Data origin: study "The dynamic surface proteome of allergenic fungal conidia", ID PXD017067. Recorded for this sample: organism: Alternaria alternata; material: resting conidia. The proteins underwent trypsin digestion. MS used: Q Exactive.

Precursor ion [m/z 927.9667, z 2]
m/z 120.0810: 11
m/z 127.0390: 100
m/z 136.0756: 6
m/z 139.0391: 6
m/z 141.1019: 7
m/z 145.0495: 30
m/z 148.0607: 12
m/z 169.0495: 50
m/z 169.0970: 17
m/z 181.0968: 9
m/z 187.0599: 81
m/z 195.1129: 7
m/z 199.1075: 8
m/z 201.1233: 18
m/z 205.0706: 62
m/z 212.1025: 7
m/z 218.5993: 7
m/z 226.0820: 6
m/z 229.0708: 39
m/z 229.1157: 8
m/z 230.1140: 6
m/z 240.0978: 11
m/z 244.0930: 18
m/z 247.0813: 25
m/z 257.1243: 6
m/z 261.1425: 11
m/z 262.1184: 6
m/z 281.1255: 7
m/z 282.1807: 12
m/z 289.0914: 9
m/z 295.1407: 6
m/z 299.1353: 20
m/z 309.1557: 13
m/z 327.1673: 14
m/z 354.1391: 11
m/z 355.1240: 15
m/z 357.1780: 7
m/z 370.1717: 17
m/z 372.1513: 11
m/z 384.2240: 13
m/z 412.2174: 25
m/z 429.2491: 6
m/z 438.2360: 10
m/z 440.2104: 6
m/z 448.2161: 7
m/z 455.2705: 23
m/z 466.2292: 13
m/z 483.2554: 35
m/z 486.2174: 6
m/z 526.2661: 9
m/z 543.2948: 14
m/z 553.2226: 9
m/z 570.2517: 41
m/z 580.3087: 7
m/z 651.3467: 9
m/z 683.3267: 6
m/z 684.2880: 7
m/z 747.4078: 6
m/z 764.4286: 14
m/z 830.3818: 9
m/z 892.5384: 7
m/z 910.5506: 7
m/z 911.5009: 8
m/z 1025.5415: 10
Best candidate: APSNLPAIFNPTQQDIE, very strong
Precursor mass error: +1.6 ppm; Share of listed intensity explained: 19%; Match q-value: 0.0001; From protein: Small ribosomal subunit protein uS2 (RPS0, A0A177E320); Measured neutral mass: 1853.919 Da; Specificity: one end was not made by the enzyme; Order not fixed by the main ion series: A1-P2, S3-N4, P11-D15
Peak assignments: 148.0607 is y1, 261.1425 is y2, 830.3818 is y7, 169.0970 is b2, 370.1717 is b4, 483.2554 is b5, 580.3087 is b6, 651.3467 is b7, 764.4286 is b8, 911.5009 is b9, 1025.5415 is b10, 486.2174 is y4-H2O, 466.2292 is b5-NH3, 747.4078 is b8-NH3, 141.1019 is a2, 120.0810 is immonium F